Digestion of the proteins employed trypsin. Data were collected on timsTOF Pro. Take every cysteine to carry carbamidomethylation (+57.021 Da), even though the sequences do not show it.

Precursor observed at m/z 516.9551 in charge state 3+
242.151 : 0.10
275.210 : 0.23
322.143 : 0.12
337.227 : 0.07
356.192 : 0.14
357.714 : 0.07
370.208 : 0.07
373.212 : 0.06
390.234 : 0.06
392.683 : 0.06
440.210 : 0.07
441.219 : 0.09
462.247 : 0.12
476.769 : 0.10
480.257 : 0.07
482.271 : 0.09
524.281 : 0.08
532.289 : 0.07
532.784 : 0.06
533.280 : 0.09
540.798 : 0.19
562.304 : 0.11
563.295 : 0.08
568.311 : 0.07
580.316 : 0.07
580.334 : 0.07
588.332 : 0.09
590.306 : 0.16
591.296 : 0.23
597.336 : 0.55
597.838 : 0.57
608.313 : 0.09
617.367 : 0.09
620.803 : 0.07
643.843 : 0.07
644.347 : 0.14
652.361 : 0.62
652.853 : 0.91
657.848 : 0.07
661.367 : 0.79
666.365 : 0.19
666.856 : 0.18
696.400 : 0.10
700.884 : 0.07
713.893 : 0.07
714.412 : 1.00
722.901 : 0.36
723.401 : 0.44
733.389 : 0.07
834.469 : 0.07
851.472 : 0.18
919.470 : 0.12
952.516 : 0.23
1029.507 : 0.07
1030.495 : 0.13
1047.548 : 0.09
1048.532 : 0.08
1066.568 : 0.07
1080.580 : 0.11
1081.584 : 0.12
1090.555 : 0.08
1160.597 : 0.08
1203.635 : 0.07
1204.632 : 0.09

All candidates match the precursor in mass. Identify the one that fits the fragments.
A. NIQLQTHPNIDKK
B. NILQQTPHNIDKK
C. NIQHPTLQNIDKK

Best fit: A
Ion matches (b and y): 14 for A, 11 for B and 9 for C.

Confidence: 99%
Labelled peaks: 242.15 -> IQ internal; 275.21 -> y2; 356.19 -> b3; 357.71 -> y6++; 370.21 -> QLQ internal; 373.21 -> y3-NH3; 390.23 -> y3; 462.25 -> HPNI internal; 476.77 -> y8++; 480.26 -> LQTH internal; 532.29 -> y9-NH3++; 540.80 -> y9++; 568.31 -> PNIDK internal; 580.32 -> b10++; 588.33 -> y10-H2O++; 597.34 -> b5; 617.37 -> y5; 652.36 -> y11-H2O++; 652.85 -> y11-NH3++; 661.37 -> y11++; 696.40 -> y6-H2O; 714.41 -> y6; 851.47 -> y7; 952.52 -> y8; 1029.51 -> b9-NH3; 1080.58 -> y9; 1081.58 -> y9 iso1